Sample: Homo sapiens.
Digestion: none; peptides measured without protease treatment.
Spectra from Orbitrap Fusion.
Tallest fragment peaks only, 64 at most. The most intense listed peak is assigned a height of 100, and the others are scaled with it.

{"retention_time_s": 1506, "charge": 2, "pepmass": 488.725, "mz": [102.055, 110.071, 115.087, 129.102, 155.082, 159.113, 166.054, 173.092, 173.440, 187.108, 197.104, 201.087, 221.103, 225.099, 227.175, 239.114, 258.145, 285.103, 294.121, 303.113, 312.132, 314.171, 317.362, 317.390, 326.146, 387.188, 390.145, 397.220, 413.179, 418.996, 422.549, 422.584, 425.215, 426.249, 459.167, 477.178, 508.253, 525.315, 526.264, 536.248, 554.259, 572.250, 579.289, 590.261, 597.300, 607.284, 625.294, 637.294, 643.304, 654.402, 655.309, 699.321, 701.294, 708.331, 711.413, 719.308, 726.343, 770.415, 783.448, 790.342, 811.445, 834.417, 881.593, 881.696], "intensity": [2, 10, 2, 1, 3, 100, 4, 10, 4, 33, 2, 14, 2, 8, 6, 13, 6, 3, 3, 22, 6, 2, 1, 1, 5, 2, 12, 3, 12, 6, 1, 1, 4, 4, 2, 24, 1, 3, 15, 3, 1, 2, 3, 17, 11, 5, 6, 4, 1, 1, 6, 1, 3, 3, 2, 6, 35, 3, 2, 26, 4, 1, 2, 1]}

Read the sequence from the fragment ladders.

Precursor m/z 488.725 at 2+ works out to 975.435 Da neutral mass.

y ions, from the C-terminus, starting at water plus a proton (19.018):
y1 166.054: +147.036 = M(+15.99)
y2 303.113: +137.059 = H
y3 390.145: +87.032 = S
y4 477.178: +87.033 = S
y5 590.261: +113.083 = L/I
y6 719.308: +129.047 = E
y7 790.342: +71.034 = A
Step from the last y ion to MH+: 186.10 = a gap (could be S + V, in either order)

b series, read from the N-terminus, starting from a proton (1.007):
b2 187.108: +186.101 = a gap (could be S + V, in either order)
b3 258.145: +71.037 = A
b4 387.188: +129.043 = E

From these steps alone: [186.101 Da]AELSSHM[+15.9949]. L stands for leucine or isoleucine, which have the same mass.

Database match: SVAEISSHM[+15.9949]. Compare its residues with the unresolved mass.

186.101 = SV (calculated 186.100)
The whole peptide comes to 975.433 Da, against 975.435 measured.

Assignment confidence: 99%
Marked peaks: y1 +M[+15.9949] 166.054; y2 +H 303.113; y3 +S 390.145; y4 +S 477.178; y5 +I 590.261; y6 +E 719.308; y7 +A 790.342; b2 +SV 187.108; b3 +A 258.145; b4 +E 387.188; y2-CH4SO 239.114; y2-H2O 285.103; y3-CH4SO 326.146; y4-CH4SO 413.179; y4-H2O 459.167; y5-CH4SO 526.264; y5-H2O 572.250; y6-CH4SO 655.309; y6-H2O 701.294; y7-CH4SO 726.343; a2 159.113; int(AE-CO) 173.092; int(SH-CO) 197.104; int(AE) 201.087; int(SH) 225.099; int(SSH-H2O) 294.121; int(SSH) 312.132; int(AEI) 314.171; int(ISSH) 425.215; E immonium 102.055; H immonium 110.071